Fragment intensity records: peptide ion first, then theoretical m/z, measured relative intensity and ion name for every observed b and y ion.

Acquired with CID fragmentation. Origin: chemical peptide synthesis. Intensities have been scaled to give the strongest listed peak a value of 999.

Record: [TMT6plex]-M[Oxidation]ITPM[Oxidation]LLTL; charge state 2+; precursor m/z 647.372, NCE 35
233.150 375 y_2
346.234 125 y_3
490.290 250 b_2
591.337 999 b_3
606.353 125 y_5
703.406 500 y_6
804.454 125 y_7
835.426 624 b_5
948.510 749 b_6
1061.594 999 b_7

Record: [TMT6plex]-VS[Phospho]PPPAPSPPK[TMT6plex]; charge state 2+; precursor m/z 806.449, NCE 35
329.239 30 b_1
376.276 120 y_1
377.737 20 y_5(2+)
473.328 60 y_2
496.237 160 b_2
510.308 20 y_8(2+)
558.834 60 y_9(2+)
570.381 140 y_3
593.290 20 b_3
642.334 40 y_10(2+)
657.413 20 y_4
690.343 50 b_4
754.466 150 y_5
787.395 60 b_5
825.503 60 y_6
858.432 90 b_6
922.556 70 y_7
1019.609 50 y_8
1042.517 30 b_8
1116.661 999 y_9
1236.623 40 b_10
1283.660 20 y_10

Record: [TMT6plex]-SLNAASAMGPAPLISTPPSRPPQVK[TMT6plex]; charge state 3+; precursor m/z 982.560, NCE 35
376.276 194 y_1
430.286 83 b_2
475.344 28 y_2
544.329 139 b_3
569.351 28 y_8(2+)
603.403 28 y_3
615.366 194 b_4
617.877 389 y_9(2+)
686.403 250 b_5
700.456 83 y_4
711.917 999 y_11(2+)
768.459 139 y_12(2+)
773.435 500 b_6
797.508 278 y_5
844.473 416 b_7
909.046 111 y_15(2+)
953.609 333 y_6
975.513 28 b_8
1032.535 250 b_9
1040.641 55 y_7
1051.603 166 y_18(2+)
1075.085 111 b_20(2+)
1087.122 333 y_19(2+)
1129.587 83 b_10
1130.638 278 y_20(2+)
1137.694 139 y_8
1166.156 111 y_21(2+)
1172.138 55 b_22(2+)
1200.624 361 b_11
1201.675 250 y_22(2+)
1234.747 638 y_9
1236.167 305 b_23(2+)
1258.696 111 y_23(2+)
1285.702 139 b_24(2+)
1297.677 28 b_12
1315.239 55 y_24(2+)
1335.795 139 y_10
1410.761 55 b_13
1422.827 250 y_11
1523.845 55 b_14
1535.911 55 y_12
1711.925 55 b_16
1746.047 111 y_14
1808.978 55 b_17

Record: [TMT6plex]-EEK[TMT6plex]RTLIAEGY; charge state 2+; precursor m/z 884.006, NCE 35
359.213 40 b_1
488.255 90 b_2
551.835 20 b_5(2+)
552.266 10 y_5
608.377 130 b_6(2+)
640.382 320 y_9(2+)
665.350 240 y_6
700.437 200 b_8(2+)
704.904 240 y_10(2+)
764.959 999 b_9(2+)
766.398 20 y_7
793.469 400 b_10(2+)
845.513 30 b_3
922.499 30 y_8
1001.614 20 b_4
1215.746 20 b_6
1279.757 130 y_9
1328.830 20 b_7
1399.867 10 b_8
1408.800 50 y_10

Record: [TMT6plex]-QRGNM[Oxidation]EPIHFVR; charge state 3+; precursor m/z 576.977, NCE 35
449.251 333 y_7(2+)
481.240 666 b_6(2+)
558.315 666 y_4
654.838 666 b_9(2+)
728.372 666 b_10(2+)
768.452 999 y_6
777.906 666 b_11(2+)

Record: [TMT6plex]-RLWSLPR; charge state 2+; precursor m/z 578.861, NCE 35
175.119 182 y_1
272.172 212 y_2
329.687 91 y_5(2+)
385.256 182 y_3
386.271 605 b_1
443.279 303 b_5(2+)
472.288 182 y_4
491.805 605 b_6(2+)
499.355 212 b_2
658.367 333 y_5
685.435 212 b_3
771.451 999 y_6
772.467 575 b_4
885.551 636 b_5
982.604 454 b_6

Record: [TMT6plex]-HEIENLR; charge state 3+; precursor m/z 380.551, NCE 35
175.119 100 y_1
184.118 80 b_1(2+)
248.639 300 b_2(2+)
288.203 110 y_2
305.182 410 b_3(2+)
322.690 80 y_5(2+)
367.229 519 b_1
369.703 280 b_4(2+)
402.246 380 y_3
426.724 50 b_5(2+)
483.266 30 b_6(2+)
496.272 549 b_2
531.289 999 y_4
609.356 60 b_3
644.373 160 y_5
773.415 20 y_6

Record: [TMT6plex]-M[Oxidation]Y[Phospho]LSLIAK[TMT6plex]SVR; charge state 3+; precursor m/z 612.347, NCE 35
175.119 185 y_1
274.187 74 y_2
359.742 167 y_4(2+)
361.219 222 y_3
377.206 333 b_1
395.261 814 y_5(2+)
451.803 999 y_6(2+)
508.345 388 y_7(2+)
551.861 203 y_8(2+)
620.235 92 b_2
718.477 222 y_4
729.918 296 y_10(2+)
733.319 111 b_3
737.911 611 b_8(2+)
781.427 111 b_9(2+)
789.514 703 y_5
820.351 148 b_4
830.961 703 b_10(2+)
902.598 55 y_6
933.435 203 b_5
1046.520 148 b_6
1117.557 74 b_7

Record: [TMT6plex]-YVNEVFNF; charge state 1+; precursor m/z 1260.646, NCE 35
393.234 80 b_1
492.302 140 b_2
606.345 180 b_3
735.387 819 b_4
834.456 999 b_5
981.524 659 b_6
1095.567 679 b_7

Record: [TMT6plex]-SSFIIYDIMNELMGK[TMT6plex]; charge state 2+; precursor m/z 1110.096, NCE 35
317.202 71 b_1
376.276 190 y_1
404.234 71 b_2
433.297 238 y_2
551.303 428 b_3
564.338 166 y_3
664.387 619 b_4
677.422 262 y_4
777.471 619 b_5
778.407 95 y_11(2+)
806.464 119 y_5
908.483 24 y_13(2+)
920.507 285 y_6
940.534 262 b_6
951.999 48 y_14(2+)
1051.548 380 y_7
1055.561 999 b_7
1164.632 642 y_8
1168.645 262 b_8
1279.659 357 y_9
1299.686 143 b_9
1413.729 71 b_10
1442.722 690 y_10
1542.771 166 b_11
1555.806 357 y_11
1655.855 119 b_12
1668.890 119 y_12
1786.896 95 b_13
1815.959 48 y_13
1843.917 24 b_14
1902.991 48 y_14

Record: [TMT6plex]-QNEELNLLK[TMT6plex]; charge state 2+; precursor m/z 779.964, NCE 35
358.229 290 b_1
358.747 70 y_4(2+)
376.276 999 y_1
472.272 250 b_2
489.360 579 y_2
601.314 599 b_3
602.444 410 y_3
716.487 629 y_4
730.357 989 b_4
829.571 679 y_5
843.441 470 b_5
957.484 829 b_6
958.613 719 y_6
1070.568 939 b_7
1087.656 220 y_7
1183.652 849 b_8
1201.699 759 y_8